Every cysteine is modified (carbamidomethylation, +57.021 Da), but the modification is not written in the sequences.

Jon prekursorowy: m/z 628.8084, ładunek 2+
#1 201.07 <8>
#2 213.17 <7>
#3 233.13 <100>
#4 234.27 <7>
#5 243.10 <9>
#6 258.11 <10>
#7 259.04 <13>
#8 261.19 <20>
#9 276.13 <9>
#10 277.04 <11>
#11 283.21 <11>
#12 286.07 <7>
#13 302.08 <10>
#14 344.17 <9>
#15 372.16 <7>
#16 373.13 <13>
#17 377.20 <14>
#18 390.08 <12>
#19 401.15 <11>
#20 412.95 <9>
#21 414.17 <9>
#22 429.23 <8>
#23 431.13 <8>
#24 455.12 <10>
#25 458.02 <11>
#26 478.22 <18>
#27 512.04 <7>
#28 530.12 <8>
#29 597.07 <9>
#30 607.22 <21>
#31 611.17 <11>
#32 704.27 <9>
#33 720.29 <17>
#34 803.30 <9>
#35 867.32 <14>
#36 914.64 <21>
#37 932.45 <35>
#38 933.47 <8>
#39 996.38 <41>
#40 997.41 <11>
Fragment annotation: 276.13 y2+, 377.20 y3+, 478.22 y4+, 607.22 y5+, 720.29 y6+, 867.32 y7+, 996.38 y8+, 261.19 b2+, 390.08 b3+, 258.11 y2-H2O+, 259.04 y2-NH3+, 243.10 b2-H2O+, 372.16 b3-H2O+, 373.13 b3-NH3+, 233.13 a2+, 997.41 y8+ isotope
Possible sequences: {"FIEM(ox)IETTEK": "confident"}
Modifications: oxidation on M4
Cleavages seen: 7 of 9
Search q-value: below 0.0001

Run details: Sample: Bacillus subtilis subsp. subtilis NCIB 3610 = ATCC 6051 = DSM 10. Recorded for this sample: strain: NCIB 3610; material: pellicle biofilm cells; time: 32 h. The peptides result from digestion with trypsin. The method of fragmentation was HCD. Low-resolution MS/MS; allow 0.5 m/z on fragment masses.